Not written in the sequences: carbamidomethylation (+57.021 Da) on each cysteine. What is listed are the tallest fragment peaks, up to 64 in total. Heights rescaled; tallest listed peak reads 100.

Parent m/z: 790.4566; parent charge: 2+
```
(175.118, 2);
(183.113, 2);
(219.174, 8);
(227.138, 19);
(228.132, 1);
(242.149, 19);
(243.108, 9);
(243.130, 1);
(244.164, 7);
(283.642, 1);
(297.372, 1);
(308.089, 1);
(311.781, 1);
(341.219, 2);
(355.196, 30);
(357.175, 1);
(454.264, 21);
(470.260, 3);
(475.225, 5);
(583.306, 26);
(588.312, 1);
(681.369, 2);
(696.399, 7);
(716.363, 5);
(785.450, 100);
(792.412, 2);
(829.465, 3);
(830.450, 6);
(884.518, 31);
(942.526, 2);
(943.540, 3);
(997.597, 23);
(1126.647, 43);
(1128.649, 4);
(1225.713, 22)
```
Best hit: (ac)-ALQVELVPTGEIIR - very high
Modifications: acetylation on the N-terminus
Mass error: +0.3 ppm
Matched intensity: 83%
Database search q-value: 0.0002
Residues the ladder does not order: A1-L2, P8-I13
Ion assignments:
- 175.118: y_1
- 227.138: b_2
- 228.132: internal-QV
- 242.149: internal-LQ
- 341.219: internal-LQV
- 355.196: b_3
- 357.175: internal-QVE
- 454.264: b_4
- 470.260: internal-LQVE
- 583.306: b_5
- 785.450: y_7
- 884.518: y_8
- 997.597: y_9
- 1126.647: y_10
- 1225.713: y_11

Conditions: In terms of species, the sample is from Homo sapiens. FFPE kidney sections on PEN slides, deparaffinized; glomeruli laser-microdissected; proteins extracted by heating at 98°C in Tris/zwittergent, reduced with TCEP, alkylated with iodoacetamide, digested with trypsin/LysC; label-free LC-MS/MS on Q Exactive. Experimental condition: material: kidney glomeruli (laser-microdissected, FFPE biopsy); clinical group: primary focal segmental glomerulosclerosis. Proteolytic enzyme: trypsin. Analysis was carried out on Q Exactive.